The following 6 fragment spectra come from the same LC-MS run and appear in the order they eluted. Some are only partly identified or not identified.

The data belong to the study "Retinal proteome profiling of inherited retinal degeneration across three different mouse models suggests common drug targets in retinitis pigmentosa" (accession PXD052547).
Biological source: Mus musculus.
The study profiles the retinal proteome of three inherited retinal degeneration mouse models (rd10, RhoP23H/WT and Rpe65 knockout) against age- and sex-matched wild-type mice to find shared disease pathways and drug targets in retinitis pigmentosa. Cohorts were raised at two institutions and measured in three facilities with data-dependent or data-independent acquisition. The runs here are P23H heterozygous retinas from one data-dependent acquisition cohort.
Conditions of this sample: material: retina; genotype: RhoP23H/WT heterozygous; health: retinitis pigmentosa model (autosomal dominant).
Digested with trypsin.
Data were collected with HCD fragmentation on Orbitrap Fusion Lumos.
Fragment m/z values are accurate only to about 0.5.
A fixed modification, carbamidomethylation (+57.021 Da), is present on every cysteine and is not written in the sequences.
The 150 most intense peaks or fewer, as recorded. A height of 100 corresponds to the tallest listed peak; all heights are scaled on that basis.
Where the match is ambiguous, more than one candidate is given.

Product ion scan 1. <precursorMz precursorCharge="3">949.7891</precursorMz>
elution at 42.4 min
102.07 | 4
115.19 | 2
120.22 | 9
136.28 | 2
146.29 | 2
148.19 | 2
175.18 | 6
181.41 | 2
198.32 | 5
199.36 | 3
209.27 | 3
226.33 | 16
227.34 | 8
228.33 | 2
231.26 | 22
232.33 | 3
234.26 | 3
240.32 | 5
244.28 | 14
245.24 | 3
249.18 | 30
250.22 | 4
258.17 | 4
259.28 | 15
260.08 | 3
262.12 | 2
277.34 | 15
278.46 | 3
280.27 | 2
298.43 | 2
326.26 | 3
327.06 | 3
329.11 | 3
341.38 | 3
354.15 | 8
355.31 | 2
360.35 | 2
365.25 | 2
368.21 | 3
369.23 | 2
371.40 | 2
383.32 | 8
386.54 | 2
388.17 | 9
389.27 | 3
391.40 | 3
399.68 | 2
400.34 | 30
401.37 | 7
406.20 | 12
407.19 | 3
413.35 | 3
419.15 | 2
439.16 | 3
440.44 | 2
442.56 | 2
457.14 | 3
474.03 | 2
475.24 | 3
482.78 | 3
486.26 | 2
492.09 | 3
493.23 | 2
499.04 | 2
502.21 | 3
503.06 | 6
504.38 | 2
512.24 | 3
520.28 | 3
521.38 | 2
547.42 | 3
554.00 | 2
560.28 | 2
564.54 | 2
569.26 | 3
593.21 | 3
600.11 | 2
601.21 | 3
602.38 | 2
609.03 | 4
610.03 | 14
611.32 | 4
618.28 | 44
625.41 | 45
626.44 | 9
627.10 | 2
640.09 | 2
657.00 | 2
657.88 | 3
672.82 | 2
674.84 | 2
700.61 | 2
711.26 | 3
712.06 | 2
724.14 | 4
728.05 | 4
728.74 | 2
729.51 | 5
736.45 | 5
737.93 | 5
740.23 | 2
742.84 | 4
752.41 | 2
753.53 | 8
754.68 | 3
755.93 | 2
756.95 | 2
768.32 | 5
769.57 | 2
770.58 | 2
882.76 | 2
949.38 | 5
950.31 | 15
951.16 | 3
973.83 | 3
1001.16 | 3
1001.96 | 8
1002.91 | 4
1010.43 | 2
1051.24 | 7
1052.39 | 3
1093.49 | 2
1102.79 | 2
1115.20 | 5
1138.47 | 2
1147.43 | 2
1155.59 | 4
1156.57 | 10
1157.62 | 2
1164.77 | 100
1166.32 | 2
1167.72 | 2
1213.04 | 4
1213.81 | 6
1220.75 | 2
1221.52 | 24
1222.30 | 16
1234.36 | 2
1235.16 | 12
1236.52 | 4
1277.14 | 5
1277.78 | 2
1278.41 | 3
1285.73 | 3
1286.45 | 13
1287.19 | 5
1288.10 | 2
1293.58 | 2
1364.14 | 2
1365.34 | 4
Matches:
- EFENPEVPREEQQPQQ(+0.98)QQPQPQR 0.25
- EFENPEVPREEQQPQQQ(+0.98)QPQPQR 0.25
- EFENPEVPREEQQPQ(+0.98)QQQPQPQR 0.20
- EFENPEVPREEQQPQQQQ(+0.98)PQPQR 0.05
Same sequence; the site is what is uncertain.
Fragment annotation, taking the likeliest candidate: y1 +R at 175.18; y3 +PQ at 400.34; y5 +PQ at 625.41; y6 +Q at 753.53; y10++ at 618.28; y19++ at 1164.77; y20++ +N at 1221.52; y21++ +E at 1286.45; b2 +EF at 277.34; b3 +E at 406.20; b4 +N at 520.28; y3-NH3 at 383.32; y6-NH3 at 736.45; b2-H2O at 259.28; b3-H2O at 388.17; a2 at 249.18; imm. F at 120.22; b3-H2O M+1 at 389.27; y3 M+1 at 401.37; b3 M+1 at 407.19; y5 M+1 at 626.44; y6 M+1 at 754.68

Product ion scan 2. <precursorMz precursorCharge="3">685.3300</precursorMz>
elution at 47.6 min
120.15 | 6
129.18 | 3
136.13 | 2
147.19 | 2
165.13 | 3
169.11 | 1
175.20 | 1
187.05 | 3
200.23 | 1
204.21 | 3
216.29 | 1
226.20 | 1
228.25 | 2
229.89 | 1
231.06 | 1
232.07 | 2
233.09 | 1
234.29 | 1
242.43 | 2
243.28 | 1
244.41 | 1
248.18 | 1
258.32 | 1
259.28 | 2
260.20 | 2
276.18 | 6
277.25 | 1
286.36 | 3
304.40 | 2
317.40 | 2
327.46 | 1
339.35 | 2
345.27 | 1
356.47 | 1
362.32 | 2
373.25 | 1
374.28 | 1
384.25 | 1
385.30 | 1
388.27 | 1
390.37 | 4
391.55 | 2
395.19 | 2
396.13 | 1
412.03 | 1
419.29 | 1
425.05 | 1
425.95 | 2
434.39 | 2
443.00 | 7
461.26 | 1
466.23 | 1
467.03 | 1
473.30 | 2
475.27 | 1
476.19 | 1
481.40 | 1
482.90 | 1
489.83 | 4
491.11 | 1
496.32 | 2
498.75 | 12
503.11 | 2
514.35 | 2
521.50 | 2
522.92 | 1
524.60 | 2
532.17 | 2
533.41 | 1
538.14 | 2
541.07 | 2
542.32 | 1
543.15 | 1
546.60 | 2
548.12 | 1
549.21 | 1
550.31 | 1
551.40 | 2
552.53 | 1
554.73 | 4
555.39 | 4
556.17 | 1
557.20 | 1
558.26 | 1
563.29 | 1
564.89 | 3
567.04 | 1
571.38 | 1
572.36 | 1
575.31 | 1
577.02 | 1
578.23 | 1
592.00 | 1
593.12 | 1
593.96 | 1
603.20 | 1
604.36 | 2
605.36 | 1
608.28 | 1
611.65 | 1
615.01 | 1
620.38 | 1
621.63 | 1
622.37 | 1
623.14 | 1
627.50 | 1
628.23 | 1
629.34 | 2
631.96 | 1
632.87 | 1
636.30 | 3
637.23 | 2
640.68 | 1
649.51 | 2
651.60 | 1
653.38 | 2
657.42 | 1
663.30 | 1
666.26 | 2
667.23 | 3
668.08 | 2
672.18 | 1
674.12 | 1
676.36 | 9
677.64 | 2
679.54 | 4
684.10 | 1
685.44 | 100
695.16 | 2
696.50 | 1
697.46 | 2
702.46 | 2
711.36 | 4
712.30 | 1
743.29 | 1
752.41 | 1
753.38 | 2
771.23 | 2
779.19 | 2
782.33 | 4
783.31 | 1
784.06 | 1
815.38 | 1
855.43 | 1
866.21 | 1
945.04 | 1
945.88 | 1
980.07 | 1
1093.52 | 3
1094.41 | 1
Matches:
- KDHADVSNQLYACYAIGK selected as M+1 0.65
- KDHADVSN(+0.98)QLYACYAIGK 0.15
- KDHADVSNQ(+0.98)LYACYAIGK 0.10
Protein: V-type proton ATPase subunit B, brain isoform (Atp6v1b2, P62814)
Fragment annotation, taking the likeliest candidate: y1 +K at 147.19; y2 +G at 204.21; y3 +I at 317.40; y4 +A at 388.27; y5 +Y at 551.40; y5++ at 276.18; y6 +C at 711.36; y7 +A at 782.33; y10++ +QLY at 593.96; b6 at 666.26; b7 +S at 753.38; b10++ +NQL at 554.73; b12++ +YA at 672.18; b2-H2O at 226.20; b17-H2O++ at 945.04; imm. Y at 136.13; y5 M+1 at 552.53; y6 M+1 at 712.30; y7 M+1 at 783.31

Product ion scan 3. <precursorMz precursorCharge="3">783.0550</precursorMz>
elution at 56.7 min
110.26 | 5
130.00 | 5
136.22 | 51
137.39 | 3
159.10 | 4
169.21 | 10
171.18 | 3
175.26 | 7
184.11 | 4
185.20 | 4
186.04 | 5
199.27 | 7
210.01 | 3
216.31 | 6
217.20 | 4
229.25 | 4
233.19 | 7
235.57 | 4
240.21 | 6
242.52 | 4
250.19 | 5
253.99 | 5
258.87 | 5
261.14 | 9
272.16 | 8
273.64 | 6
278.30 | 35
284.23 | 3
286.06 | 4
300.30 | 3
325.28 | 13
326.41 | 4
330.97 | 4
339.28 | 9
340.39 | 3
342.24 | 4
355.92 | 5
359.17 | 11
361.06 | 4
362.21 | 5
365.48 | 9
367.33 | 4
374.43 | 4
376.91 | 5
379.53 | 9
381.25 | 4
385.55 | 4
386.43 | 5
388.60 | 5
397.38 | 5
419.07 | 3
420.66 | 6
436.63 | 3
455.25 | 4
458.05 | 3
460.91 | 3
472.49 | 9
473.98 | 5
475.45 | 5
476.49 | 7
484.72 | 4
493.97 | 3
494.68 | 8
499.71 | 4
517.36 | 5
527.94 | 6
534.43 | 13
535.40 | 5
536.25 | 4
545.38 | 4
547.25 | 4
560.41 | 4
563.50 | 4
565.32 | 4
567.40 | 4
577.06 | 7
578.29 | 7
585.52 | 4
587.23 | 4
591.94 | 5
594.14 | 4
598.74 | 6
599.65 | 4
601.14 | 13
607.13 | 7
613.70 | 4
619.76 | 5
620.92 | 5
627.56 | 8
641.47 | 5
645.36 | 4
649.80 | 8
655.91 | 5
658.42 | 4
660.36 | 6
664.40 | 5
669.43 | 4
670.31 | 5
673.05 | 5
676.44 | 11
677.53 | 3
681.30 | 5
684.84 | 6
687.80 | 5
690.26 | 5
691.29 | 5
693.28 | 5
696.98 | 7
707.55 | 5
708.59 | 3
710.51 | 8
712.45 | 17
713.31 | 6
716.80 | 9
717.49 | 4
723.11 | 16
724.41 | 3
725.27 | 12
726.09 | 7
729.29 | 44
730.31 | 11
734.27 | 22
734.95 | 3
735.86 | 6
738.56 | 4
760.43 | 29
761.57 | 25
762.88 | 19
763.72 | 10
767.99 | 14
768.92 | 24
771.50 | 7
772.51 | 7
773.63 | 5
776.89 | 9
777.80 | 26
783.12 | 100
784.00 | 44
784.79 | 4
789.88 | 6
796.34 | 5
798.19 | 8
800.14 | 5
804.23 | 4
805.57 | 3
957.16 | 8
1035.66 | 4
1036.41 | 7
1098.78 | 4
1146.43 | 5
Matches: unidentified

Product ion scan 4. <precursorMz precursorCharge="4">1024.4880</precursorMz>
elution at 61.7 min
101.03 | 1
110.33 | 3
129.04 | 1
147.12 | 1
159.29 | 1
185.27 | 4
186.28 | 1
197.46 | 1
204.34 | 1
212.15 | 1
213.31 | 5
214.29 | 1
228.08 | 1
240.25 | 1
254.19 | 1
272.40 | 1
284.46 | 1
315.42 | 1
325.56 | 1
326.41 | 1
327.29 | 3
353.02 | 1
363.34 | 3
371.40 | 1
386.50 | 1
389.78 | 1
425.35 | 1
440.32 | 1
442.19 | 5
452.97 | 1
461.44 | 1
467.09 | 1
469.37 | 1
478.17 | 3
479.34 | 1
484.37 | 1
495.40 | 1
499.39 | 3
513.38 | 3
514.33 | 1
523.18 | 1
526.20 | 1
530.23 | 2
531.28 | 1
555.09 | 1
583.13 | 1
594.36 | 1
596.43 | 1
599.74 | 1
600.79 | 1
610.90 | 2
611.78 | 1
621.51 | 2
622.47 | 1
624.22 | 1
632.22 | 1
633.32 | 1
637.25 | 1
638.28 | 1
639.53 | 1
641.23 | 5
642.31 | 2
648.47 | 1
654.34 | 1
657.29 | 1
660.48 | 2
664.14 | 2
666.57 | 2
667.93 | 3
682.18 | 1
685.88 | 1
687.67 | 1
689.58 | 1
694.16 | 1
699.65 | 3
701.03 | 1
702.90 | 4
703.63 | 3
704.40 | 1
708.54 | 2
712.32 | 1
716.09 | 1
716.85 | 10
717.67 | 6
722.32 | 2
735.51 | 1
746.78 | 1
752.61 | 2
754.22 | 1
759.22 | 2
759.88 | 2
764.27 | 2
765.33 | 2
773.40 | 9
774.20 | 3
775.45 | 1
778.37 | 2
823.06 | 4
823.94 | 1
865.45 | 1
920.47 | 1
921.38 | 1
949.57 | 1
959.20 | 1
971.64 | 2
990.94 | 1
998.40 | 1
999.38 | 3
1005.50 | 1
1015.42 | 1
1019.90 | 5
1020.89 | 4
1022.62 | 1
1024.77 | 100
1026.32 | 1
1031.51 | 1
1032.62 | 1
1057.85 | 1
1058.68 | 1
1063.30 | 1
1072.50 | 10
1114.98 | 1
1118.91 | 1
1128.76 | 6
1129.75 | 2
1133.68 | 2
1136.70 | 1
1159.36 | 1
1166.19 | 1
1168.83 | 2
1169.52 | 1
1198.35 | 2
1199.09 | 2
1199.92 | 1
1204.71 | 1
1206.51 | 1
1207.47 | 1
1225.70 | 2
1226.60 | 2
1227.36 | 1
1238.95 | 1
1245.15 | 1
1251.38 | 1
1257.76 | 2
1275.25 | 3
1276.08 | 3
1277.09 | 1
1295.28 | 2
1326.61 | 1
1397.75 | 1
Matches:
- LVLGTHTSDEQNHLVIASVQLPNDDAQ(+0.98)FDASHYDSEK 0.40
- LVLGTHTSDEQNHLVIASVQLPNDDAQFDASHYDSEK selected as M+1 0.25
- LVLGTHTSDEQNHLVIASVQLPN(+0.98)DDAQFDASHYDSEK 0.20
- LVLGTHTSDEQNHLVIASVQ(+0.98)LPNDDAQFDASHYDSEK 0.05
Protein: Histone-binding protein RBBP4 (Rbbp4, Q60972)
Fragment annotation, taking the likeliest candidate: y1 +K at 147.12; y3 +SE at 363.34; y4 +D at 478.17; y5 +Y at 641.23; y6 +H at 778.37; y7 +S at 865.45; y9++ +DA at 526.20; y10 +F at 1198.35; y21++ at 1169.52; b2 +LV at 213.31; b3 +L at 326.41; b5 +GT at 484.37; b6 +H at 621.51; b7 +T at 722.32; b12++ at 648.47; b13++ +H at 716.85; b14++ +L at 773.40; b15++ +V at 823.06; b20++ at 1072.50; b21++ +L at 1128.76; a2 at 185.27; y4 M+1 at 479.34; b6 M+1 at 622.47; y5 M+1 at 642.31

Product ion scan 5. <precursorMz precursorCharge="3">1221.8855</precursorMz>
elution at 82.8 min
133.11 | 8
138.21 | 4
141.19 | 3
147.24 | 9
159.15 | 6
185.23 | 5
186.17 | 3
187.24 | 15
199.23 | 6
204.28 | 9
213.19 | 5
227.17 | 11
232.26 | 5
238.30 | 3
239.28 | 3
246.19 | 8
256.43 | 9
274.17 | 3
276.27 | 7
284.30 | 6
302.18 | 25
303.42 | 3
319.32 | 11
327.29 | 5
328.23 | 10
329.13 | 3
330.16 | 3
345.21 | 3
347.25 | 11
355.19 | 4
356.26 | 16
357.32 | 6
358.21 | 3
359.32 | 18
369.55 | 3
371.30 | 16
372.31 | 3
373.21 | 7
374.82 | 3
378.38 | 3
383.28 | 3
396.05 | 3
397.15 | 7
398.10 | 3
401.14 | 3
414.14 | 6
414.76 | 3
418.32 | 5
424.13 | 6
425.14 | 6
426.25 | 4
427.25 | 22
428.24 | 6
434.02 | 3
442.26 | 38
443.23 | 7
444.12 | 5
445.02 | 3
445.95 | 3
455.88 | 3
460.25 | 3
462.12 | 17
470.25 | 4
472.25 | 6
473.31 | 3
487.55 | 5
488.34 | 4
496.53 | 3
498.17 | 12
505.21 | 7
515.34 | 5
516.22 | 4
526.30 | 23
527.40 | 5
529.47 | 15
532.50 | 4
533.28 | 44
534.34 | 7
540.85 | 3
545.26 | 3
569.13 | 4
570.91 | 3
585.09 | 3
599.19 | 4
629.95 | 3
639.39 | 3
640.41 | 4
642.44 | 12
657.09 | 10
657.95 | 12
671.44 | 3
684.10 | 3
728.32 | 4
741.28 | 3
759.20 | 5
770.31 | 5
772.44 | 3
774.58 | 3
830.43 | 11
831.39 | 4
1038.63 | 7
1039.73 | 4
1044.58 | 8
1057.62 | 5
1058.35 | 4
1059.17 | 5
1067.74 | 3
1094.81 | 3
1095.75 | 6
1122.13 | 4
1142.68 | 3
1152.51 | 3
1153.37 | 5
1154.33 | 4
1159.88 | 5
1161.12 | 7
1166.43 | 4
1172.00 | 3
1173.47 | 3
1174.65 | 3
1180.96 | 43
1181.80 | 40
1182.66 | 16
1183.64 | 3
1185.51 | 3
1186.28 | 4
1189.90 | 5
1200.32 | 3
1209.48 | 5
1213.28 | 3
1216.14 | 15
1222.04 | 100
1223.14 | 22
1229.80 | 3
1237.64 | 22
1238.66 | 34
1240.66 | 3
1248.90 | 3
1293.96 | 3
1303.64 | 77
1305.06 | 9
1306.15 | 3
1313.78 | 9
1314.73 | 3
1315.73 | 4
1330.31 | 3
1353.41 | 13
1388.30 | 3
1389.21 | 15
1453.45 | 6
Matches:
- DADCAPEEAVMIGDDCRDDVDGAQNIGMLGILVK selected as M+1 0.60
- DADCAPEEAVMIGDDCRDDVDGAQ(+0.98)NIGMLGILVK 0.20
The extra dalton could be deamidation or an isotope peak.
Protein: Haloacid dehalogenase-like hydrolase domain-containing protein 2 (Hdhd2, Q3UGR5)
Fragment annotation, taking the likeliest candidate: y1 +K at 147.24; y2 +V at 246.19; y3 +L at 359.32; y5 +GI at 529.47; y6 +L at 642.44; y10 at 1057.62; y13 +GAQ at 1313.78; y22++ at 1180.96; y23++ +I at 1237.64; y26++ +AVM at 1388.30; y29+++ +PEE at 1044.58; b2 +DA at 187.24; b3 +D at 302.18; b4 +C at 462.12; b5 +A at 533.28; y12-H2O at 1238.66; b7-H2O at 741.28; a2 at 159.15; a3 at 274.17; a5 at 505.21; b5 M+1 at 534.34; y13 M+1 at 1314.73

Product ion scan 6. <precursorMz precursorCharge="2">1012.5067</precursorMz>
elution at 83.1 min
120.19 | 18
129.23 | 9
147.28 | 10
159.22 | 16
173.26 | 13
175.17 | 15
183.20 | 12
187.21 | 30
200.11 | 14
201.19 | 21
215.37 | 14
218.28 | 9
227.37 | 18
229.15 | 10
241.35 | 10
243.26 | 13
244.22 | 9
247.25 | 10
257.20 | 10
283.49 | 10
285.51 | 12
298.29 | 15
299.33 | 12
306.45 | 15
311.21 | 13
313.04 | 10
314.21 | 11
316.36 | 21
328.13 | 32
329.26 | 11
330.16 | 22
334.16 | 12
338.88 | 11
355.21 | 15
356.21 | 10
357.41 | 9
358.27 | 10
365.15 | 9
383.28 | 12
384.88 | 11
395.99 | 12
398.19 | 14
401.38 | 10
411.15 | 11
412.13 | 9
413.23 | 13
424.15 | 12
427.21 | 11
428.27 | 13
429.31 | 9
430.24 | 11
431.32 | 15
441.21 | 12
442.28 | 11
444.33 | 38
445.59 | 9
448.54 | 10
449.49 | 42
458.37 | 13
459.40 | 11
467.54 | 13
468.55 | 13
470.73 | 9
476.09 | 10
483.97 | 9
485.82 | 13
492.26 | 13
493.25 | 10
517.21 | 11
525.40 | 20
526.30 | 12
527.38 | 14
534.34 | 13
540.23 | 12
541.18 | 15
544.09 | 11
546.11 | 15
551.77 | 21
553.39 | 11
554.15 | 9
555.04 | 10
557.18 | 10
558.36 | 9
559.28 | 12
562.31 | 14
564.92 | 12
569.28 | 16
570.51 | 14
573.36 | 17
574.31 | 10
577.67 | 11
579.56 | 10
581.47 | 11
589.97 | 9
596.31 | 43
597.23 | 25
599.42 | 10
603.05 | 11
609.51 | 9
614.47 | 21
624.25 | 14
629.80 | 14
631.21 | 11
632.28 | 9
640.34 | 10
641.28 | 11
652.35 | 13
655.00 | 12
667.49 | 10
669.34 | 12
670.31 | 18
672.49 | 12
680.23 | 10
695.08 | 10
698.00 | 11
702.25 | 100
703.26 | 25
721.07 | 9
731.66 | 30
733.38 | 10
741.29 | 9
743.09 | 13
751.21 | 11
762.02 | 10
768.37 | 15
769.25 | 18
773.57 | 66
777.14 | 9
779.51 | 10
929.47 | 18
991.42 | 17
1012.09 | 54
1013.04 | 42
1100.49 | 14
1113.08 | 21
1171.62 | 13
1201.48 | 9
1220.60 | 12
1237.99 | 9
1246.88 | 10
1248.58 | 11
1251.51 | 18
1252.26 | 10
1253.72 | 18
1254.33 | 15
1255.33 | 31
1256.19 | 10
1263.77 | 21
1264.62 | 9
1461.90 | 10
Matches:
- EEGLNAFYK(+43.01)GVAPLWMR 0.90
Elemental formula: C93H138N24O25S
Precursor mass error: +0.1 ppm
Protein: Solute carrier family 25 member 3 (Slc25a3, Q8VEM8)
Fragment annotation: y1 +R at 175.17; y2 +M at 306.45; y3 +W at 492.26; y5 +PL at 702.25; y6 +A at 773.57; y8 +GV at 929.47; y10 +YK(+43.01) at 1263.77; b3 +EEG at 316.36; b6 +LNA at 614.47; b3-H2O at 298.29; b5-H2O at 525.40; b6-H2O at 596.31; a4 at 401.38; imm. F at 120.19; imm. W at 159.22; y5 M+1 at 703.26; y10 M+1 at 1264.62